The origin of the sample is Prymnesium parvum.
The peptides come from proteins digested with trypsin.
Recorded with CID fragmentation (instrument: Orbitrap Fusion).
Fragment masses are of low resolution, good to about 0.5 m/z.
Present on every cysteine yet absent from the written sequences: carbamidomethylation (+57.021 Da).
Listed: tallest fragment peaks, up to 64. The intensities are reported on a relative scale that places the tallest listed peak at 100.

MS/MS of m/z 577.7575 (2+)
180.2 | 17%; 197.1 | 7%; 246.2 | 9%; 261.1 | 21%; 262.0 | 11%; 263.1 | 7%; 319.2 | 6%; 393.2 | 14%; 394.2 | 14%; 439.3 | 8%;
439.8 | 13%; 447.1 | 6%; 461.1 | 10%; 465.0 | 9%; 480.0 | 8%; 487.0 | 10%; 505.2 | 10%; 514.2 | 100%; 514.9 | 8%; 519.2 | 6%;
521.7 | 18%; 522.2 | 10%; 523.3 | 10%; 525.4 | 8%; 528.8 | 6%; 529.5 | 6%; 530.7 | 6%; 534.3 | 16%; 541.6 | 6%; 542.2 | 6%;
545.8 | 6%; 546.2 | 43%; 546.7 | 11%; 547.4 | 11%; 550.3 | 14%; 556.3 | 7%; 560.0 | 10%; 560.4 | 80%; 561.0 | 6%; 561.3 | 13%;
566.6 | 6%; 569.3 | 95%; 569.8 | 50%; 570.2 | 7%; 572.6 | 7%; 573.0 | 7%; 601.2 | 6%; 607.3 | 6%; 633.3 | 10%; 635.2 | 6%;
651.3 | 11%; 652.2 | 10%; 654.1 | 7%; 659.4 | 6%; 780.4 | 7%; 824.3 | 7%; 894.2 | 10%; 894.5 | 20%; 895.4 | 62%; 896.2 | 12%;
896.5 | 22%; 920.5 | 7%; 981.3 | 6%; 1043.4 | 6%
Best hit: IM(+15.99)DQEEFAR [99%]
PTMs: oxidation on M2 | Chemical formula: C48H75N13O18S | Monoisotopic mass: 1153.5074 Da | Explained intensity: 11% | Backbone bonds with an ion: 5 of 8 | Protein: V-type proton ATPase subunit C (AB1Y20_008614, A0AB34ITP9) | Protein positions: 259-267 | Order not fixed by the main ion series: I1-M2, D3-Q4, A8-R9
Peak annotations:
246.2 y2
261.1 b2
393.2 y3
505.2 y4-NH3
522.2 y4
633.3 b5 or y5-H2O
651.3 y5
894.5 y7